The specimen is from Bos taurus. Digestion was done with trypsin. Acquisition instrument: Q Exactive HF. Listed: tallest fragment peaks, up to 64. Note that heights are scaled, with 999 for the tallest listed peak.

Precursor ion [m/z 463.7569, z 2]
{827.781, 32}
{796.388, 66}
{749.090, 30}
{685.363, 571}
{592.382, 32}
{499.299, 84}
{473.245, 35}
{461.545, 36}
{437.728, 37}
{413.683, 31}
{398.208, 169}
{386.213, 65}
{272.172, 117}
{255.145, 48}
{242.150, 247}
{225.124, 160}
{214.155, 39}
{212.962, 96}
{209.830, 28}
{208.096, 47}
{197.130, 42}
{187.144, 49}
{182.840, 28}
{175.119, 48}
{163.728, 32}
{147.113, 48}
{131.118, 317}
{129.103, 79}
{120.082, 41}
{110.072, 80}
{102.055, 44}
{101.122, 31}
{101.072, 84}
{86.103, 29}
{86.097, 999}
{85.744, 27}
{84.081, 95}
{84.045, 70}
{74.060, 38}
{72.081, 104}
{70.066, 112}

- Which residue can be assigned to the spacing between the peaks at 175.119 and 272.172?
  The observed gap, 97.053, agrees with the residue mass of proline (P), 97.053.

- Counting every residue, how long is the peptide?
  The peptide has 8 residues.

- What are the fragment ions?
  y1 +R at 175.12, y2 +P at 272.17, y3 +N at 386.21, y4 +L at 499.30, y6 +GE at 685.36, b2 +LQ at 242.15, y2-NH3 at 255.15, y7-NH3 at 796.39, y7-H2O^2+ at 398.21, b2-NH3 at 225.12, a2 at 214.16, Imm-P at 70.07, Imm-E-H2O at 84.05, Imm-L/I at 86.10, Imm-Q at 101.07, Imm-E at 102.06

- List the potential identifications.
  LQGELNPR (0.99)

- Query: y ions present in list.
  y1, y2, y3, y4 and y6.

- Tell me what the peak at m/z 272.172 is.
  Peak at m/z 272.172, assigned y2: the last 2 residues (PR), charge 1+.

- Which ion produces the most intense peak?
  The ion observed at m/z 86.097 is Imm-L/I. It represents the immonium ion of leucine or isoleucine.